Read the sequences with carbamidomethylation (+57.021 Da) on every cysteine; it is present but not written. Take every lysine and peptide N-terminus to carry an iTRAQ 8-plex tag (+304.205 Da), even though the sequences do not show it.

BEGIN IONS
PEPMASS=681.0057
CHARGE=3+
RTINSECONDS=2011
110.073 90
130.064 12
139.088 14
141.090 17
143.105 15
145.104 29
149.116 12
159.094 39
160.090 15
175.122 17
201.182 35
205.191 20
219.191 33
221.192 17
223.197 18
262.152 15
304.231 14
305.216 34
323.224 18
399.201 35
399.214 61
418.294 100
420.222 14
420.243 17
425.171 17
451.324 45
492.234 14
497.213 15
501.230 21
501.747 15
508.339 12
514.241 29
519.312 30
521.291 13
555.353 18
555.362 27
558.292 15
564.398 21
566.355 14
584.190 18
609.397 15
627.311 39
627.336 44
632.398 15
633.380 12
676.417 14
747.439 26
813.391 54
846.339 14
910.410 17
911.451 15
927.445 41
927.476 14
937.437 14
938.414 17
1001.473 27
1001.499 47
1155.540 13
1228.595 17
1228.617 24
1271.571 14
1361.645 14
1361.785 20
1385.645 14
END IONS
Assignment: LHTDDDLNWLDHSR
How sure: confident, 99%
Competing matches: none
Elemental formula: C81[13C]7H133N26[15N]O29; Calculated mass: 2039.9968 Da; Explained intensity: 39%; Bond coverage: 11 of 13; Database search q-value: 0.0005; Protein match: Talin 2 (TLN2, A0ABI7ZL41); Location: 167-180; Precursor neutral mass: 2039.995 Da; Order not shown by the fragments: T3-D5
Annotation:
ion	m/z
b1	418.294
imm H	110.073
y3	399.214
y6	813.391
y7	927.445
imm W	159.094
y5	627.311
y4	514.241
b6	1001.473
b8	1228.617
b2	555.353
y7-NH3	910.410
y1	175.122
y2	262.152
y4-NH3	497.213
b6-H2O++	492.234
y9	1155.540

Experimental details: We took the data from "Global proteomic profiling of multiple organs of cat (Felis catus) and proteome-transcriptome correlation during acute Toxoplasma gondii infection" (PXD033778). The biological material was derived from Felis catus. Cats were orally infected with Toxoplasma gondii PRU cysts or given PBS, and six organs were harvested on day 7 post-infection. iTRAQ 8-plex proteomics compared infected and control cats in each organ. Experimental condition: time: 7 days post-infection. The peptides result from digestion with trypsin. Spectra were acquired on TripleTOF 5600.